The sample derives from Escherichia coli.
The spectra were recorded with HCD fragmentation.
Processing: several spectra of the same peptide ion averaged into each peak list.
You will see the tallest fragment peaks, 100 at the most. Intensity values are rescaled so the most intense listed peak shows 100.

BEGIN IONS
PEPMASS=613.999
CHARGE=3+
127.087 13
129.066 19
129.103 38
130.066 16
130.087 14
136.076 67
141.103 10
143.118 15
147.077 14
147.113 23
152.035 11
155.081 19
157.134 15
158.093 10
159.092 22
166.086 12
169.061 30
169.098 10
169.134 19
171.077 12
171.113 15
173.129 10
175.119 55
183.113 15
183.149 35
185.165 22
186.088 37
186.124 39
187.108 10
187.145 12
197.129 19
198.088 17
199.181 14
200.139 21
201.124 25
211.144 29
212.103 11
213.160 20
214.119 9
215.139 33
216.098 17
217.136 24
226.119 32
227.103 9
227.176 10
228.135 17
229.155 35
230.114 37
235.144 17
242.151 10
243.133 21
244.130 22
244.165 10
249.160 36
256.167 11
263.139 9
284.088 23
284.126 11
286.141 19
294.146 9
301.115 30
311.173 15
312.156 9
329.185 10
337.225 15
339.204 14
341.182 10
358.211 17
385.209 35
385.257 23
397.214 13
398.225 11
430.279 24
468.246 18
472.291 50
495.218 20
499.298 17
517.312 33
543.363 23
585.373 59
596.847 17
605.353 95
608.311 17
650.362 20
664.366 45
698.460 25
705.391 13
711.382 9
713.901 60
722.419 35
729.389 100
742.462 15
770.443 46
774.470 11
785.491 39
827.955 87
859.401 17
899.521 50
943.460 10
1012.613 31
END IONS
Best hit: GQDLVERNWQALALAR
Match probability: 99%
Elemental formula: C80H130N26O24
Intensity explained: 22%
Protein match: Probable pyruvate-flavodoxin oxidoreductase (ydbK, P52647)
Protein's organism: Escherichia coli
Peak annotations: 158.093: a2+; 159.092: W immonium; 169.061: b2-NH3+; 175.119: y1+; 186.088: b2+; 256.167: int. ALA; 284.088: b3-NH3+; 301.115: b3+; 430.279: y4+; 543.363: y5+; 664.366: y11++; 705.391: y12-NH3++; 713.901: y12++; 742.462: y7+; 770.443: y13++; 827.955: y14++